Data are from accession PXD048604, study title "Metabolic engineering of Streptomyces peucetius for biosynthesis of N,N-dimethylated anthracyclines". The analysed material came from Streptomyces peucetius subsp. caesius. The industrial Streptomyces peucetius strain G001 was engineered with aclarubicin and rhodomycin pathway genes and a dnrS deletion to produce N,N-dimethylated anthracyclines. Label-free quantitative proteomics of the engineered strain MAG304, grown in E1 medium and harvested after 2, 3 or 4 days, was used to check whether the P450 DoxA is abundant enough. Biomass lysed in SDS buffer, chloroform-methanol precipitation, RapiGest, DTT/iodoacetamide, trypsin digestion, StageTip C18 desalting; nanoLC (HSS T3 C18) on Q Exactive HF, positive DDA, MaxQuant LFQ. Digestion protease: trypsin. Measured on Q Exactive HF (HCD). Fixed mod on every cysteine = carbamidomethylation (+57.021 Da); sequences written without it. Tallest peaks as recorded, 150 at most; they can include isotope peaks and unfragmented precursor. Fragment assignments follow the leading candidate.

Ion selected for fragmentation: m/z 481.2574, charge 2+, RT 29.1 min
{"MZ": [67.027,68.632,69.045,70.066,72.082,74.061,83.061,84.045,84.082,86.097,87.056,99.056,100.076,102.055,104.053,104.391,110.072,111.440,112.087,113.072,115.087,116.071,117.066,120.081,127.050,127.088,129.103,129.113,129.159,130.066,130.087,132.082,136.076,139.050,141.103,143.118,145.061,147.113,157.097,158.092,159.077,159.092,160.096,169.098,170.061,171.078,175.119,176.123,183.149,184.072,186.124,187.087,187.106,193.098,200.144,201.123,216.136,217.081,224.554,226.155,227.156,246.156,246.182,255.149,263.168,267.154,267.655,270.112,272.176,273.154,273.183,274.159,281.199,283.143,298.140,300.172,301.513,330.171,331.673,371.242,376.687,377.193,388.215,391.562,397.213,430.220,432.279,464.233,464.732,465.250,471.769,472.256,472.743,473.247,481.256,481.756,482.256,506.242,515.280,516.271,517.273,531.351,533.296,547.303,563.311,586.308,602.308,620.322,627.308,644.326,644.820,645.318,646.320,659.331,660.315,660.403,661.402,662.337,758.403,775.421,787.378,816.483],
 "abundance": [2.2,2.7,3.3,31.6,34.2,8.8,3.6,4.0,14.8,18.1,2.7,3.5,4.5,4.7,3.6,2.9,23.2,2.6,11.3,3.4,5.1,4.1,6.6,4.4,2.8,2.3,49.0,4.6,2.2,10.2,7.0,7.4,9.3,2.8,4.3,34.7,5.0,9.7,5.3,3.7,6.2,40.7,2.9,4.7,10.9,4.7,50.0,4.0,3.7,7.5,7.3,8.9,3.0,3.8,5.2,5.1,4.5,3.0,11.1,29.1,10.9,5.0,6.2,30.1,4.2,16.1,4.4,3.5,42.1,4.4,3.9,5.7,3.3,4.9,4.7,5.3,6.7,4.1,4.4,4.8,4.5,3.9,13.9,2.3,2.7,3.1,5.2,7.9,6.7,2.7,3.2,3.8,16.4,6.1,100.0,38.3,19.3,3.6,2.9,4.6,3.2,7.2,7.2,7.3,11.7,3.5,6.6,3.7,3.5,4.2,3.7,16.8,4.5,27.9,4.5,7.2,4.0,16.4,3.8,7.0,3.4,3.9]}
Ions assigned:
* 175.119 = y1 +R
* 533.296 = y4 +AMR
* 267.154 = y4^2+
* 662.337 = y5 +E
* 331.673 = y5^2+
* 775.421 = y6 +I
* 388.215 = y6^2+
* 300.172 = b2 +WI
* 787.378 = b6
* 158.092 = y1-NH3
* 516.271 = y4-NH3
* 644.326 = y5-H2O
* 645.318 = y5-NH3
* 758.403 = y6-NH3
* 272.176 = a2
* 472.256 = parent-H2O^2+
* 472.743 = parent-NH3^2+
* 481.256 = parent^2+
* 84.045 = imm E-H2O
* 86.097 = imm L/I
* 102.055 = imm E
* 104.053 = imm M
* 112.087 = imm R-NH3
* 129.113 = imm R
* 159.092 = imm W
* 160.096 = imm W M+1
* 176.123 = y1 M+1
* 267.655 = y4^2+ M+1
* 473.247 = parent-NH3^2+ M+1
* 481.756 = parent^2+ M+1
* 482.256 = parent^2+ M+2
* 517.273 = y4-NH3 M+1
* 646.320 = y5-NH3 M+1
Assignment: WIEAMRR
Confidence: high
Mods: none
Formula: C42H68N14O10S
Monoisotopic mass: 960.4964 Da
Explained intensity: 42%
Bond coverage: 4 of 6
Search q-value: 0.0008
Source protein: Cobaltochelatase subunit CobN (cobN, A0ABY6I545)
Residues: 1107-1113
Protein's organism: Streptomyces peucetius
Measured neutral mass: 960.500 Da
Residues the ladder does not order: A4-R6